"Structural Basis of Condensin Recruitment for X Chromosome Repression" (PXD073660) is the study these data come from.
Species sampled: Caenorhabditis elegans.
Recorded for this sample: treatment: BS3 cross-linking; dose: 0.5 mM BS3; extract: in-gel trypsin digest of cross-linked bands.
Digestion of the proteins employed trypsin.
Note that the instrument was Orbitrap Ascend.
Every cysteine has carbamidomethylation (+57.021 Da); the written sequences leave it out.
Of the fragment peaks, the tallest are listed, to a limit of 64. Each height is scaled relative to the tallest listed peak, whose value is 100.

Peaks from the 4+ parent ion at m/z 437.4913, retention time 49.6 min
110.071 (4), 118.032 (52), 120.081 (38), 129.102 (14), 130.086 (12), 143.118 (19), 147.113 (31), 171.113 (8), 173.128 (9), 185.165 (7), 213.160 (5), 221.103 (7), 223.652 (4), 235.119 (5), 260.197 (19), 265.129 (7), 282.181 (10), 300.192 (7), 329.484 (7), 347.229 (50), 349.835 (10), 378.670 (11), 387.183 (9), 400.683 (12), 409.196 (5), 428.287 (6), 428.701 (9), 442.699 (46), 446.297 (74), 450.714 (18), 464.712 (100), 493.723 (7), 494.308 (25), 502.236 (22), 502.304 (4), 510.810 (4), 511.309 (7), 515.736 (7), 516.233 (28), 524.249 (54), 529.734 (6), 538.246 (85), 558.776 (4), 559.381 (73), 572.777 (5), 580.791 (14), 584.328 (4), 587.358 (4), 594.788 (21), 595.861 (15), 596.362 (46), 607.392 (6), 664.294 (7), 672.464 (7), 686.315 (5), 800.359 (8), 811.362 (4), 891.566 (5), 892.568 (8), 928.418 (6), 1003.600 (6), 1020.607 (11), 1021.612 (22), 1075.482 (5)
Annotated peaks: 110.071 = H immonium, 120.081 = F immonium, 129.102 = y1-18, 130.086 = y1-17, 147.113 = y1, 185.165 = internal IV-28, 213.160 = internal IV, 223.652 = y4^2, 260.197 = y2, 265.129 = b2, 282.181 = internal IVS-18, 300.192 = internal IVS, 347.229 = y3, 400.683 = b6^2, 428.287 = y4-18, 446.297 = y4, 464.712 = b7^2, 502.304 = internal QFII, 529.734 = b8-17^2, 538.246 = b8^2, 559.381 = y5, 594.788 = b9^2, 672.464 = y6, 686.315 = b5, 800.359 = b6, 928.418 = b7, 1075.482 = b8
Likeliest peptide: (+26)-THFHHNQFIIVSLK
Confidence: 80%
Observed mass: 1745.936 Da